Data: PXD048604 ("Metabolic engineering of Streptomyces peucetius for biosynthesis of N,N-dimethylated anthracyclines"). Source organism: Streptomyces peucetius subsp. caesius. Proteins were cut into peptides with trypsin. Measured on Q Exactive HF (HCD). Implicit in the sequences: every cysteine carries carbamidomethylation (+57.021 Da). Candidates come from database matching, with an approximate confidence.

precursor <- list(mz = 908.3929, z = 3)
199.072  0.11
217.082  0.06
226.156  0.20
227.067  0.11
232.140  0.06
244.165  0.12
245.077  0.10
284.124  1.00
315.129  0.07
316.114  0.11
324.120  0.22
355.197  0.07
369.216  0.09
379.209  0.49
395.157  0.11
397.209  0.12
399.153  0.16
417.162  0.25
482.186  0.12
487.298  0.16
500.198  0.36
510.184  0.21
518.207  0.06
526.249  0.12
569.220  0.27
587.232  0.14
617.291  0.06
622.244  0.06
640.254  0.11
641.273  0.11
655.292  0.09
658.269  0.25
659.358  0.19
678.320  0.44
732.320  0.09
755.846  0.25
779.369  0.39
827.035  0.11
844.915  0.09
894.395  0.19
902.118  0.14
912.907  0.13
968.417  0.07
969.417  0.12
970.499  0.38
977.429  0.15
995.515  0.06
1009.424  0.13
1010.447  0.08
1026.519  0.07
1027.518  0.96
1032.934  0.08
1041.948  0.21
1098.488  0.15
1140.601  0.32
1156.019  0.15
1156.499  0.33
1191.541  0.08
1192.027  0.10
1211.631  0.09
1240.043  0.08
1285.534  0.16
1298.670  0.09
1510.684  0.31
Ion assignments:
232.140 y2 +GR
379.209 y3 +F
678.320 y6 +PSD
779.369 y7 +T
894.395 y8 +D
1009.424 y9 +D
1156.499 y10 +F
1285.534 y11 +E
1510.684 y13 +PK
755.846 y13++
912.907 y16++ +GQE
977.429 y17++ +E
1041.948 y18++ +E
1098.488 y19++ +L
1240.043 y22++ +PAD
827.035 y22+++
245.077 b2 +ED
641.273 b6
968.417 y17-H2O++
1032.934 y18-H2O++
227.067 b2-H2O
324.120 b3-H2O
395.157 b4-H2O
510.184 b5-H2O
217.082 a2
226.156 int(PK)
284.124 int(DPA)
315.129 int(EGQ)
316.114 int(EEG)
355.197 int(EPK)
397.209 int(PADL)
399.153 int(DPAD)
526.249 int(PADLE)
617.291 int(PKEFD)
655.292 int(PADLEE)
732.320 int(PKEFDD)
Putative IDs:
* EDPADLEEGQEPKEFDDTPSDFGR	high
Elemental formula: C115H167N29O48
Theoretical neutral mass: 2722.1518 Da
Share of listed intensity explained: 57%
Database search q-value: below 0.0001
Organism: Streptomyces peucetius